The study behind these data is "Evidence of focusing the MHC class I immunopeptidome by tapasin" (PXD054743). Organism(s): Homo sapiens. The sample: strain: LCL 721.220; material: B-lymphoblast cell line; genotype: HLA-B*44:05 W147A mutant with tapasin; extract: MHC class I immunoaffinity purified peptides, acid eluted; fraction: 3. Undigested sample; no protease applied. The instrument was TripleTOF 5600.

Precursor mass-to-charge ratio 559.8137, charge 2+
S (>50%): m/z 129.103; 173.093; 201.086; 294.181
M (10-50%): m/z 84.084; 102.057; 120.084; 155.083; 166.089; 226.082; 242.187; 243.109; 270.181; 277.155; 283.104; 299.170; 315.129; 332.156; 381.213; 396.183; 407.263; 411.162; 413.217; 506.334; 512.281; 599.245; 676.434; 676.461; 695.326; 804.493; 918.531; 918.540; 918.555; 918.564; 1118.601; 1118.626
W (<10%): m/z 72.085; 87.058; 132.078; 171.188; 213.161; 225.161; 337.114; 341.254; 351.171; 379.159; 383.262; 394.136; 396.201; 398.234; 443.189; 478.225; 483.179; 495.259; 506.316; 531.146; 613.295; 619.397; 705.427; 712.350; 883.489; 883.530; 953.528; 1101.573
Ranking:
1. AENQGLVLKF	99%
Explained intensity: 49%; Taxon: Homo sapiens; Observed mass: 1117.613 Da
Assigned peaks: 87.058 (imm(N)) | 102.057 (imm(E)) | 166.089 (y1) | 173.093 (a2) | 201.086 (b2) | 270.181 (int(GLV)) | 277.155 (y2-17) | 294.181 (y2) | 299.170 (int(QGL)) | 315.129 (b3) | 341.254 (int(VLK)) | 383.262 (int(GLVL)) | 398.234 (int(QGLV)) | 407.263 (y3) | 413.217 (int(NQGL)) | 443.189 (b4) | 483.179 (b5-17) | 506.334 (y4) | 613.295 (b6) | 676.434 (y6) | 695.326 (b7-17) | 712.350 (b7) | 804.493 (y7) | 918.540 (y8) | 953.528 (b9) | 1118.626 (parent)